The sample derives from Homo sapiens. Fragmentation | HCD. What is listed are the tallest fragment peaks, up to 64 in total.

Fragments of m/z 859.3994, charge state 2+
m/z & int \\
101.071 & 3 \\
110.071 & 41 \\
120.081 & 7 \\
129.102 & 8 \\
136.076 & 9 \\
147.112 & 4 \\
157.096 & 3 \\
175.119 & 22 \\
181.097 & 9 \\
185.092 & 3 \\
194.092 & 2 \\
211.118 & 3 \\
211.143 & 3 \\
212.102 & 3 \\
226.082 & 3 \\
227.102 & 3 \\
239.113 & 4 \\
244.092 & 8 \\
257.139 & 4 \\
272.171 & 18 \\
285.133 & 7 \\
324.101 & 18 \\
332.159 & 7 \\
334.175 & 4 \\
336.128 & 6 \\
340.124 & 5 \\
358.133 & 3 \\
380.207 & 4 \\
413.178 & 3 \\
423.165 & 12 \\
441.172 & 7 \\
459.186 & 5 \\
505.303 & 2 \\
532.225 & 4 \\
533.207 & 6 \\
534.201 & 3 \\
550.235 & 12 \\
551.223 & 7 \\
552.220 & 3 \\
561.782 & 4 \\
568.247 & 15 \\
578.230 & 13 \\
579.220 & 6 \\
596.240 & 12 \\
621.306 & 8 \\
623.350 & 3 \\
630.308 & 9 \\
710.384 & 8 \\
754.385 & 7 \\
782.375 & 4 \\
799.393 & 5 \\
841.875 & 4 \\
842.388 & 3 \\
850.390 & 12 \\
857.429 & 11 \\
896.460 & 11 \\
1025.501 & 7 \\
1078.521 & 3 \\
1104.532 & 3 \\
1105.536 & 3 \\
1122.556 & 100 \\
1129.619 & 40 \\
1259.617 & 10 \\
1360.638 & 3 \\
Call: ENNTHPEWSFTTVR (0.99)
Modified residues: none | Elemental formula: C75H108N22O25 | Monoisotopic mass: 1716.7856 Da | Precursor mass error: -0.8 ppm | Intensity explained: 58% | Cleavages seen: 9 of 13 | Neutral mass: 1716.784 Da | Residues whose order the peaks leave open: E1-N2, F10-V13
Fragment ions: y1 (175.119); y5 (623.350); y6 (710.384); y7 (896.460); y8 (1025.501); y9 (1122.556); y9(2+) (561.782); y10 (1259.617); y10(2+) (630.308); b2 (244.092); b3 (358.133); b4 (459.186); b5 (596.240); y9-H2O (1104.532); y9-NH3 (1105.536); y10-H2O(2+) (621.306); b2-H2O (226.082); b3-H2O (340.124); b4-H2O (441.172); b5-H2O (578.230); b5-NH3 (579.220); a5 (568.247); prec-H2O(2+) (850.390); internal TH-CO (211.118); internal PE (227.102); internal TH (239.113); internal PEW (413.178); H immonium (110.071); F immonium (120.081)